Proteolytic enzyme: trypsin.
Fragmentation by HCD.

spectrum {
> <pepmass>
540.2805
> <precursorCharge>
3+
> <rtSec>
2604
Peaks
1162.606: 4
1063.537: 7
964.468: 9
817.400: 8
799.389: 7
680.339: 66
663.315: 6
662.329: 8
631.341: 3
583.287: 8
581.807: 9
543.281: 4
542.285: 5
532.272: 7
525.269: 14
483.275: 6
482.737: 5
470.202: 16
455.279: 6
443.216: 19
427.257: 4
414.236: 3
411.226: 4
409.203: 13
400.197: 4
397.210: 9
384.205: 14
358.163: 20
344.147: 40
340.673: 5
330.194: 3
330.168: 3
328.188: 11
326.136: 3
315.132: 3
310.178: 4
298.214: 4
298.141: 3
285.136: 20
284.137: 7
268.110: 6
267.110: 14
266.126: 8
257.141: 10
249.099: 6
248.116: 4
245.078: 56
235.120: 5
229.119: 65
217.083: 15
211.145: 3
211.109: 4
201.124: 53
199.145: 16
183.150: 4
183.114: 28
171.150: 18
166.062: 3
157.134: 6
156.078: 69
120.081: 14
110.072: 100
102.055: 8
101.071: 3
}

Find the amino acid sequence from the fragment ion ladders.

The precursor sits at m/z 540.2805 with charge 3+, so the neutral mass is 1617.820 Da.

In the y series, reading runs from the C-terminus and begins at water plus a proton (19.018):
y1 156.078: +137.060 = H
y2 284.137: +128.059 = Q
y ion 470.202: +186.065 = a gap (could be W, or A + D, or E + G, in either order)
y ion 583.287: +113.085 = L/I
y ion 680.339: +97.052 = P
y ion 817.400: +137.061 = H
y ion 964.468: +147.068 = F
y ion 1063.537: +99.069 = V
y ion 1162.606: +99.069 = V
From: last y ion; to: whole peptide (MH+); difference: 456.22 = residues not identified by this step

b series, N-terminal residue first, counted from a proton (1.007):
b2 229.119: +228.112 = a gap (could be D + L/I, or E + V, or M + P, in either order)
b3 358.163: +129.044 = E

Across the two ladders, b 358.163 to the complement of y 1162.606: 99.07 = V

These singly charged ions give only part of the sequence: [gap 228.112]EVVVFHPL[gap 186.065]QH. L = Leu or Ile.

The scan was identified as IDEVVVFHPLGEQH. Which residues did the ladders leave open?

- ID: calculated 228.111, observed 228.112
- GE: calculated 186.064, observed 186.065
Its calculated mass is 1617.815 Da, and the precursor gives 1617.820.

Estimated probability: 99%
Annotated peaks: 156.078 -> y(1)+ | 284.137 -> y(2)+ | 470.202 -> y(4)+ | 583.287 -> y(5)+ | 680.339 -> y(6)+ | 340.673 -> y(6)++ | 817.400 -> y(7)+ | 409.203 -> y(7)++ | 964.468 -> y(8)+ | 482.737 -> y(8)++ | 1063.537 -> y(9)+ | 532.272 -> y(9)++ | 1162.606 -> y(10)+ | 581.807 -> y(10)++ | 631.341 -> y(11)++ | 229.119 -> b(2)+ | 358.163 -> b(3)+ | 266.126 -> y(2)-H2O+ | 267.110 -> y(2)-NH3+ | 662.329 -> y(6)-H2O+ | 663.315 -> y(6)-NH3+ | 799.389 -> y(7)-H2O+ | 400.197 -> y(7)-H2O++ | 211.109 -> b(2)-H2O+ | 201.124 -> a(2)+ | 330.168 -> a(3)+ | 171.150 -> internal-VV-CO | 183.150 -> internal-PL-CO | 199.145 -> internal-VV | 211.145 -> internal-PL | 217.083 -> internal-DE-CO | 235.120 -> internal-HP | 245.078 -> internal-DE | 257.141 -> internal-FH-CO | 285.136 -> internal-FH | 298.214 -> internal-VVV | 310.178 -> internal-EVV-H2O | 315.132 -> internal-GEQ | 326.136 -> internal-DEV-H2O | 328.188 -> internal-EVV | 344.147 -> internal-DEV | 384.205 -> internal-VFH | 397.210 -> internal-PLGE | 427.257 -> internal-EVVV | 443.216 -> internal-DEVV | 483.275 -> internal-VVFH | 525.269 -> internal-PLGEQ | 101.071 -> Imm-Q | 102.055 -> Imm-E | 110.072 -> Imm-H | 120.081 -> Imm-F